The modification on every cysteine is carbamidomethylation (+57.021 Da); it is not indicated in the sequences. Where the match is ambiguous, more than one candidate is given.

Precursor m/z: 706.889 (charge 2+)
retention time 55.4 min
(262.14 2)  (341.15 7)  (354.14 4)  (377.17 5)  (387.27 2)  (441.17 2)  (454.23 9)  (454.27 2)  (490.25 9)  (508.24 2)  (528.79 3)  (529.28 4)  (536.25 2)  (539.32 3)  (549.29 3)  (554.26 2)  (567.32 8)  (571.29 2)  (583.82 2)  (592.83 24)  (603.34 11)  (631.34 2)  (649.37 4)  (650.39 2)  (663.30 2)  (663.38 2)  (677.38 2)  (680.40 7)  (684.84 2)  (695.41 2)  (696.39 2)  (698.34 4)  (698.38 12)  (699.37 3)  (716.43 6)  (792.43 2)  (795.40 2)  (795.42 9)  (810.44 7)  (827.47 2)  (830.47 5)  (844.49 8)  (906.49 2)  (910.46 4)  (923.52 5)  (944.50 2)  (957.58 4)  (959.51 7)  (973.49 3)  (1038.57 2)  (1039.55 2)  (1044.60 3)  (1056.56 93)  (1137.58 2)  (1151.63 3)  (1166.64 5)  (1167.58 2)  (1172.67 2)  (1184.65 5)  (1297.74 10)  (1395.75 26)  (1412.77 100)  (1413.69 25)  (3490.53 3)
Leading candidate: DLKPENLLLDDK (0.99)
Mods: none | Bonds covered: 10 of 11 | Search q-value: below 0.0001 | Measured neutral mass: 1411.763 Da | Order taken from the database: D11-K12
Fragment matches: 262.14: y2, 377.17: y3, 490.25: y4, 603.34: y5, 716.43: y6, 830.47: y7, 959.51: y8, 1056.56: y9, 528.79: y9++, 1184.65: y10, 592.83: y10++, 1297.74: y11, 649.37: y11++, 454.27: b4, 810.44: b7, 923.52: b8, 1151.63: b10, 1039.55: y9-NH3, 1166.64: y10-H2O, 583.82: y10-H2O++, 792.43: b7-H2O, 906.49: b8-NH3, 567.32: b10-H2O++, 698.38: p-NH3++, 1412.77: p, 341.15: PEN internal, 454.23: PENL internal, 680.40: PENLLL internal

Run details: Biological source: Adineta vaga. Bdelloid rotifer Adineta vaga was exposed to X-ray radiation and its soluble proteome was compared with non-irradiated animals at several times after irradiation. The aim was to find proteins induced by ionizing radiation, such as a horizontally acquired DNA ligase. Sample details: material: whole animal soluble protein extract. Digestion was done with trypsin. Instrument for these spectra: timsTOF Pro.